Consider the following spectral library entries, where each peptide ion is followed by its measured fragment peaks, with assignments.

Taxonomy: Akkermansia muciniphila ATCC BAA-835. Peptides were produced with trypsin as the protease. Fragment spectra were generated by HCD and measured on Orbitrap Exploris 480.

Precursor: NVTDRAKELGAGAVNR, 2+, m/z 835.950
1497.789 (5) = b15 isotope
1496.787 (5) = b15
1175.048 (4)
1174.027 (5)
1155.568 (4)
1155.042 (3)
1119.517 (3)
1085.603 (6) = y11
1014.551 (3) = y10
1012.470 (3)
919.763 (3)
919.412 (3)
914.461 (8) = b8
886.470 (4) = y9
827.440 (100) = precursor-NH3(2+)
826.944 (20) = precursor-H2O(2+)
826.373 (3)
819.437 (19)
818.927 (9)
818.443 (18)
814.436 (11)
813.940 (4)
808.426 (4)
805.936 (5)
796.363 (4)
796.161 (3)
792.412 (4)
778.874 (3)
776.752 (3)
776.359 (3)
758.427 (6)
757.438 (9) = y8
721.381 (4)
690.340 (7)
672.333 (4)
664.360 (9)
644.343 (5) = y7
622.346 (6)
621.357 (37) = y12(2+)
590.315 (3)
586.292 (4) = b5
562.287 (16)
544.276 (7)
535.324 (18)
534.296 (10) = y11-H2O(2+)
516.284 (3) = y5
449.203 (18)
421.207 (4)
388.257 (13)
302.135 (12)
277.119 (3)
275.172 (18)
261.156 (8)
258.145 (9)
257.160 (5)
209.122 (3)
186.124 (4) = a2
175.119 (15) = y1
173.092 (5)
171.091 (6)
147.113 (4)
144.081 (19)
129.102 (14)
110.071 (4)
Match probability: 99%